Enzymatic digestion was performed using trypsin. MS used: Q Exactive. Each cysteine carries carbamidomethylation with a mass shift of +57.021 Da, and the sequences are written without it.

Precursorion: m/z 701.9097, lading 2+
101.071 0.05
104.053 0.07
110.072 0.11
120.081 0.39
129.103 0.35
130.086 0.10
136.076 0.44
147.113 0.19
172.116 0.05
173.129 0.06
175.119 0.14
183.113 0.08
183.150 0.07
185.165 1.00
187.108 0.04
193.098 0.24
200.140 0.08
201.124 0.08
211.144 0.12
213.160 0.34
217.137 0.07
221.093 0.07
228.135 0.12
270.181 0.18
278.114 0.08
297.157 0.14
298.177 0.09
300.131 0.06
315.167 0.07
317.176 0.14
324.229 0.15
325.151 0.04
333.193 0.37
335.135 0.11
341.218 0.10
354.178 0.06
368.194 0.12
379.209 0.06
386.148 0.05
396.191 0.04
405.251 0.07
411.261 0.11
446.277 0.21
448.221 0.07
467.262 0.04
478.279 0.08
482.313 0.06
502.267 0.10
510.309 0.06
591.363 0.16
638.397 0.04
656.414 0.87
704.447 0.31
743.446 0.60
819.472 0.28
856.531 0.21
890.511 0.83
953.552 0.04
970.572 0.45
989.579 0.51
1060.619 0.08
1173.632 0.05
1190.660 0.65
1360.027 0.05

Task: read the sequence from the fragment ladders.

Since the precursor at m/z 701.9097 has charge 2+, its neutral mass is 1401.805 Da.

y fragments, read from the C-terminus, starting with one water and one proton (19.018):
y1 147.113: +128.095 = K
y2 333.193: +186.080 = W
y3 446.277: +113.084 = L/I
y5 656.414: +210.137 = perhaps L/I + P (order unknown)
y6 743.446: +87.032 = S
y7 856.531: +113.085 = L/I
y8 970.572: +114.041 = N
y10 1190.660: +220.088 = perhaps G + Y (order unknown)
Whole peptide (MH+) minus the last y ion: 212.15 = perhaps L/I + V (order unknown)

The b series goes from the N-terminus, and its starting value is a proton (1.007):
b2 213.160: +212.153 = perhaps L/I + V (order unknown)
b3 270.181: +57.021 = G

Across the two ladders, b 270.181 to the complement of y 970.572: 163.07 = Y

That gives [gap 212.153]GYNLS[gap 210.137]LWK; these steps do not settle the rest. L stands for leucine or isoleucine, which have the same mass.

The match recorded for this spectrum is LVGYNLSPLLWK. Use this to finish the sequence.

LV accounts for the 212.153 gap (calc. 212.152).
PL accounts for the 210.137 gap (calc. 210.137).
Total: 1401.802 Da calculated, 1401.805 Da from the precursor.

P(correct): 99%
Identified fragments: 147.113 = y1+, 333.193 = y2+, 446.277 = y3+, 656.414 = y5+, 743.446 = y6+, 856.531 = y7+, 970.572 = y8+, 1190.660 = y10+, 213.160 = b2+, 270.181 = b3+, 129.103 = y1-H2O+, 130.086 = y1-NH3+, 953.552 = y8-NH3+, 1173.632 = y10-NH3+, 185.165 = a2+, 173.129 = int LS-CO, 183.113 = int LS-H2O, 183.150 = int PL-CO, 193.098 = int GY-CO, 200.140 = int NL-CO, 201.124 = int LS, 211.144 = int PL, 221.093 = int GY, 228.135 = int NL, 278.114 = int YN, 297.157 = int NLS-H2O, 298.177 = int LSP, 315.167 = int NLS, 324.229 = int PLL, 335.135 = int GYN, 411.261 = int LSPL, 448.221 = int GYNL, 510.309 = int PLLW, 136.076 = immonium Y